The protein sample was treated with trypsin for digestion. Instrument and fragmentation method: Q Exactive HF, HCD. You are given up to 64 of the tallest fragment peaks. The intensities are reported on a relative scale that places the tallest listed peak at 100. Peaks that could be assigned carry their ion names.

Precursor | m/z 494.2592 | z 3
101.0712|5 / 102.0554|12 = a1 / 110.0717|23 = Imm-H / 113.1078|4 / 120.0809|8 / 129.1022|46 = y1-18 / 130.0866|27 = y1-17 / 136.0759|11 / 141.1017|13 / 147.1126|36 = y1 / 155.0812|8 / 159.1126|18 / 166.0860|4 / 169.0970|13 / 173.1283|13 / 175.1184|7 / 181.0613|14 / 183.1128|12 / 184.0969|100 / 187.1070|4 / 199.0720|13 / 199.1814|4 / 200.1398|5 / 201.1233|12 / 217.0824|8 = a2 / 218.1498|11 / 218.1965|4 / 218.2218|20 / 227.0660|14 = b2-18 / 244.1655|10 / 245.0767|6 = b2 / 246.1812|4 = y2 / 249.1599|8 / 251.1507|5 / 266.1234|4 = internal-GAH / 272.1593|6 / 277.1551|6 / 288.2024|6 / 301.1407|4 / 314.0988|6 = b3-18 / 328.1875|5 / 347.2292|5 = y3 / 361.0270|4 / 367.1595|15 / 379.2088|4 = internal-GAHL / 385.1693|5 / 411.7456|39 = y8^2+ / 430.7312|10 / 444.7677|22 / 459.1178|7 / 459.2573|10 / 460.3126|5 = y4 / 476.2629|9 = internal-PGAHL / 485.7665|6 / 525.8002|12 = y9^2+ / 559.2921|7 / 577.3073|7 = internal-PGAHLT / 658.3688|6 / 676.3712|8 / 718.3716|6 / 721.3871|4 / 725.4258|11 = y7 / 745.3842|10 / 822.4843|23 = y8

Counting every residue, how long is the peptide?
Peptide length = 13 residues.

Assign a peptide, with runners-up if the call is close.
EDSVK(succ)PGAHLTVK, probability 99%

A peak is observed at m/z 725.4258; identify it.
The peak at m/z 725.4258 is the ion y7, which here means the last 7 residues (GAHLTVK), charge 1+.

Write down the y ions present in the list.
y1, y2, y3, y4, y7, y8 and y9.